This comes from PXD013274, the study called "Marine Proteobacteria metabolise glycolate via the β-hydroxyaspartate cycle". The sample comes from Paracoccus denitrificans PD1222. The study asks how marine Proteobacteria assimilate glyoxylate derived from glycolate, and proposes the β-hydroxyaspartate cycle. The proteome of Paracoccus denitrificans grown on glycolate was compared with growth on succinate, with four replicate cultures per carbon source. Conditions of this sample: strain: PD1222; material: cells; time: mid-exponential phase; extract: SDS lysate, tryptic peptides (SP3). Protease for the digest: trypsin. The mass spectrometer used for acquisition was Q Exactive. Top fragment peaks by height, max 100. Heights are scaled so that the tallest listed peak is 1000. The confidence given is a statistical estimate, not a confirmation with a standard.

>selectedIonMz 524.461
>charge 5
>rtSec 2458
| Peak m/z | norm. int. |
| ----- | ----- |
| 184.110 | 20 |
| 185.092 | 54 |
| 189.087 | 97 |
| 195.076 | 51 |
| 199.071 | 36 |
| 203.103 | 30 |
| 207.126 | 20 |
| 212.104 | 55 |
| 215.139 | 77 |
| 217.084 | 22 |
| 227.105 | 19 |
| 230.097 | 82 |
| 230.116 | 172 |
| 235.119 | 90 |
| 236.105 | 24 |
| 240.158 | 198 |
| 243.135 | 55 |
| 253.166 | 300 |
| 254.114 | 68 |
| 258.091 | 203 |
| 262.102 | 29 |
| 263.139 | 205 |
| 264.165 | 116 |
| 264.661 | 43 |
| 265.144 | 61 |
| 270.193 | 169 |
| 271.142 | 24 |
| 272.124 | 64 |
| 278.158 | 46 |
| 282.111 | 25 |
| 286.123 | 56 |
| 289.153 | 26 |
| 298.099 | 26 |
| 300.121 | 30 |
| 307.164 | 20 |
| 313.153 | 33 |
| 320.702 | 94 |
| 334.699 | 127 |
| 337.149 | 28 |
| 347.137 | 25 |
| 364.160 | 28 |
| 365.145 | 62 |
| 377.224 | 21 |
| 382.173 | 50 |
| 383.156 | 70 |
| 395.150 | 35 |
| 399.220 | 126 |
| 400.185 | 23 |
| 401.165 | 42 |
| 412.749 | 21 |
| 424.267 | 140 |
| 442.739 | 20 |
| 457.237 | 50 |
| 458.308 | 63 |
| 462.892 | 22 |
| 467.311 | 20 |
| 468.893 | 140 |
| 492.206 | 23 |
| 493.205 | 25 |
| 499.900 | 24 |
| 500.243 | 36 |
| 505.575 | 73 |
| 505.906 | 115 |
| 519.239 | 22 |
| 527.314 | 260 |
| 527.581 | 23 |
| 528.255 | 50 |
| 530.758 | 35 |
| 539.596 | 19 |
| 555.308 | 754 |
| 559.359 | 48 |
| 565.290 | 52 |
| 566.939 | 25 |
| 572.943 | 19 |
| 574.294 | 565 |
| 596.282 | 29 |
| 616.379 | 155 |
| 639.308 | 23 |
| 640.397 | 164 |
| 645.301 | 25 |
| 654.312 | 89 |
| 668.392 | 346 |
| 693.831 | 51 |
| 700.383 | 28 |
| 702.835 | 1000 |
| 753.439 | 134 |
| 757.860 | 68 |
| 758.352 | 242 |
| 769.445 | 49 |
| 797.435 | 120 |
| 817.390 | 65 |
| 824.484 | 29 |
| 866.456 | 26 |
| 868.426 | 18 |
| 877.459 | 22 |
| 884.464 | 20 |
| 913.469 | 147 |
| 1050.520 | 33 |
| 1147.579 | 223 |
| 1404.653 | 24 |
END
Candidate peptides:
#1 LRPGMLESTTQPC(cam)PHC(cam)HGTGLIR (0.99)
Molecular formula: C109H180N36O33S3
Calculated mass: 2617.2676 Da
Share of listed intensity explained: 76%
Bond coverage: 16 of 22
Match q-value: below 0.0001
Protein match: Ribonuclease E (rne, A1B6A5)
Residues: 512-534
Organism: Paracoccus denitrificans
Neutral mass: 2617.269 Da
Fragment matches:
185.092 → internal-TT-H2O
189.087 → internal-ST
199.071 → internal-ES-H2O
203.103 → internal-TT
207.126 → internal-PH-CO
212.104 → internal-TQ-H2O
215.139 → internal-LE-CO
217.084 → internal-ES
230.097 → internal-PC(cam)-CO
230.116 → internal-TQ
235.119 → internal-PH
243.135 → internal-LE
253.166 → b2-NH3
258.091 → internal-PC(cam)
270.193 → b2
278.158 → b5²⁺
286.123 → internal-PGM
298.099 → internal-HC(cam)
334.699 → b6²⁺
377.224 → y7²⁺
395.150 → internal-C(cam)PH
399.220 → b7²⁺
424.267 → b4
442.739 → b8²⁺
457.237 → y8²⁺
458.308 → y4
468.893 → y12³⁺
492.206 → internal-PC(cam)PH
527.314 → a5
555.308 → b5
559.359 → y5
565.290 → y10-H2O²⁺
574.294 → y10²⁺
616.379 → y6
640.397 → a6
645.301 → y11-H2O²⁺
654.312 → y11²⁺
668.392 → b6
693.831 → y12-H2O²⁺
702.835 → y12²⁺
753.439 → y7
757.860 → y13-H2O²⁺
758.352 → y13-NH3²⁺
769.445 → a7
797.435 → b7
817.390 → y14²⁺
866.456 → b8-H2O
884.464 → b8
913.469 → y8
1050.520 → y9
1147.579 → y10
1404.653 → y12